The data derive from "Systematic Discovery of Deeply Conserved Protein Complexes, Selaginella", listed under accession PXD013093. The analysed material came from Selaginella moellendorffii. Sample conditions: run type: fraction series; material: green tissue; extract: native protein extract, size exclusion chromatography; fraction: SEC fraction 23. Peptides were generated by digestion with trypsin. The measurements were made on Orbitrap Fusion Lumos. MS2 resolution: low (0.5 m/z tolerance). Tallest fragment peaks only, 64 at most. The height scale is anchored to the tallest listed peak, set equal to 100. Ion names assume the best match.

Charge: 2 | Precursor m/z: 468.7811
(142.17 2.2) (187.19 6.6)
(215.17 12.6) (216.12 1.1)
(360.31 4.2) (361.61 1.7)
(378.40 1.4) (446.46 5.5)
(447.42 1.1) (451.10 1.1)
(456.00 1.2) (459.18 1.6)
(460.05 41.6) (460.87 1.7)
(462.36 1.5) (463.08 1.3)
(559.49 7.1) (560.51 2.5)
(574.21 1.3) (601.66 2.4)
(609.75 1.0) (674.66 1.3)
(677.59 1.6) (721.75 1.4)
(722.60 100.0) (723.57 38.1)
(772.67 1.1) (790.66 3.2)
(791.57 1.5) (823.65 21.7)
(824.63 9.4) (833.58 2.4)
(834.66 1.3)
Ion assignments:
446.46 → y3
559.49 → y4
722.60 → y5
823.65 → y6
215.17 → b2
790.66 → b6
360.31 → b3-H2O
187.19 → a2
460.05 → p-H2O++
447.42 → y3 isotope
560.51 → y4 isotope
723.57 → y5 isotope
791.57 → b6 isotope
824.63 → y6 isotope
Peptide: ITYLWIK [confident]
Modified residues: none | Mass error: -0.4 ppm | Share of listed intensity explained: 90% | Backbone bonds with an ion: 5 of 6 | Neutral mass: 935.548 Da | Order not shown by the fragments: W5-I6